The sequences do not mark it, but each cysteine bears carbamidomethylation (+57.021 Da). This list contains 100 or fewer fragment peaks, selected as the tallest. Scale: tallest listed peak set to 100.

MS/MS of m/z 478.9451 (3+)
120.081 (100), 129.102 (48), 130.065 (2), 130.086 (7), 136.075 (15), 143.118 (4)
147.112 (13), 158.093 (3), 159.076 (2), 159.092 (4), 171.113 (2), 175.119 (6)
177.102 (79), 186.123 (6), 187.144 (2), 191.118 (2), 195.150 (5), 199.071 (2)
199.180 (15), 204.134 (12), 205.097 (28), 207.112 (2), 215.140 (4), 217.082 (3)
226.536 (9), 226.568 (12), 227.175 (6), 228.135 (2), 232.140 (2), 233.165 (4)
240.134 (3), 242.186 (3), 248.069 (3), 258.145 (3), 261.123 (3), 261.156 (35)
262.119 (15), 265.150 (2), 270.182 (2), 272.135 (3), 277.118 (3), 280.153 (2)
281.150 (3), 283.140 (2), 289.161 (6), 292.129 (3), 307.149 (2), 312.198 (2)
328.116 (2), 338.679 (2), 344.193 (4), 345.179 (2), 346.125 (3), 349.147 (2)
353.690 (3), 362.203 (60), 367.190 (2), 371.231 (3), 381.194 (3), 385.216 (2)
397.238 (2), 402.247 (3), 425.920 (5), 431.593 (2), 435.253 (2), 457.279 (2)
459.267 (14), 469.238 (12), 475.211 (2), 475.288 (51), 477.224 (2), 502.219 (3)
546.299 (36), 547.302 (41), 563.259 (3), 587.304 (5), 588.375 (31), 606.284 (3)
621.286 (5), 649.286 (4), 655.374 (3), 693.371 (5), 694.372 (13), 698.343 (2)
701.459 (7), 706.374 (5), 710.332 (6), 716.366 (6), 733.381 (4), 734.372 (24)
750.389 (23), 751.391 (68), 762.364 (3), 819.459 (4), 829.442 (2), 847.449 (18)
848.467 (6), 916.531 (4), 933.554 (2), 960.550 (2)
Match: IKESEFLIITGGK
Assignment confidence: 99%
Competing matches: none found
Chemical formula: C66H111N15O20 | Precursor mass error: +0.3 ppm | Explained intensity: 45% | Taxon: Fervidobacterium pennivorans | Neutral mass: 1433.813 Da | Order taken from the database: I1-K2, S4-E5
Peak annotations:
  120.081 imm. F
  129.102 y1-H2O
  130.086 y1-NH3
  147.112 y1
  186.123 y2-H2O
  204.134 y2
  242.186 b2
  261.156 y3
  328.116 ESE-H2O internal
  344.193 y4-H2O
  345.179 y4-NH3
  346.125 ESE internal
  362.203 y4
  371.231 b3
  457.279 y5-H2O
  475.288 y5
  587.304 b5
  588.375 y6
  701.459 y7
  706.374 a6
  716.366 b6-H2O
  734.372 b6
  819.459 a7
  829.442 b7-H2O
  847.449 b7

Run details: Biological source: Fervidobacterium pennivorans DSM 9078. Conditions of this sample: strain: DSM 9078; genome: CP003260. enzyme=trypsin. The mass spectrometer was Orbitrap Exploris 480.